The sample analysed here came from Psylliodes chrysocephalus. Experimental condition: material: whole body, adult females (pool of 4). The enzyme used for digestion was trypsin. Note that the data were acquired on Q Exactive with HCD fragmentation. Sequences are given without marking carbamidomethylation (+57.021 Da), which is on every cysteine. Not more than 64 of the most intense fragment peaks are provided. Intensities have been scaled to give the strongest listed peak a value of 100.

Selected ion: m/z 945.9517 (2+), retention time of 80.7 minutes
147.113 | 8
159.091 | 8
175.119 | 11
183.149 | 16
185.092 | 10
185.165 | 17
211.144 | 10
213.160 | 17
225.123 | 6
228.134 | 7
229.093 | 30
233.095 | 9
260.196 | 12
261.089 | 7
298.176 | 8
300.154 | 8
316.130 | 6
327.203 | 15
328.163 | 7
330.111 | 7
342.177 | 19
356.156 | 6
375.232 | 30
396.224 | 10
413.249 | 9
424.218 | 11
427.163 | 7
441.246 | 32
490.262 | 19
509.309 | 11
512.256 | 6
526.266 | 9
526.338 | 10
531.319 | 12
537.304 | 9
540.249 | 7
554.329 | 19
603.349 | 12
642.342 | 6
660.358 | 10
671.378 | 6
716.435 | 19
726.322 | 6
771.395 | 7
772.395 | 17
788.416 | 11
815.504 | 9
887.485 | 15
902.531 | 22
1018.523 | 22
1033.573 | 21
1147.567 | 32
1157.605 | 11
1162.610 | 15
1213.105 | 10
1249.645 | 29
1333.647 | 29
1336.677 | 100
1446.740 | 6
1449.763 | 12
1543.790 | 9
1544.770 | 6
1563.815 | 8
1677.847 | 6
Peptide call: EMSPLWEMVQEGVDLK
P(correct): 99%
Alternatives: n/a
Chemical formula: C83H131N19O27S2
Calculated mass: 1889.8903 Da
Intensity explained: 29%
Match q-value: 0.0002
Species: Psylliodes chrysocephalus
Measured neutral mass: 1889.889 Da
Stretches of unproven order: E1-M2, G12-D14
Fragment assignments:
y1	147.113
y2	260.196
y5	531.319
y6	660.358
y7	788.416
y8	887.485
y9	1018.523
y10	1147.567
y11	1333.647
y12	1446.740
y13	1543.790
y13(2+)	772.395
b2	261.089
y6-H2O	642.342
y7-NH3	771.395
b3-H2O	330.111
b4-H2O	427.163
b5-H2O	540.249
b6-H2O	726.322
a2	233.095
SPL internal	298.176
PLWE internal	526.266
Imm-W	159.091
Looks chimeric with: LVNNISSEMSVLIDSLR, 2+, precursor 945.50. Ions: y1 175.119, b2 213.160, b3 327.203, b4 441.246, y4 490.262, b5 554.329, y5 603.349, y6 716.435, y7 815.504, y8 902.531, y9 1033.573, y10 1162.610, y11 1249.645, y12 1336.677, y13 1449.763, y14 1563.815, y15 1677.847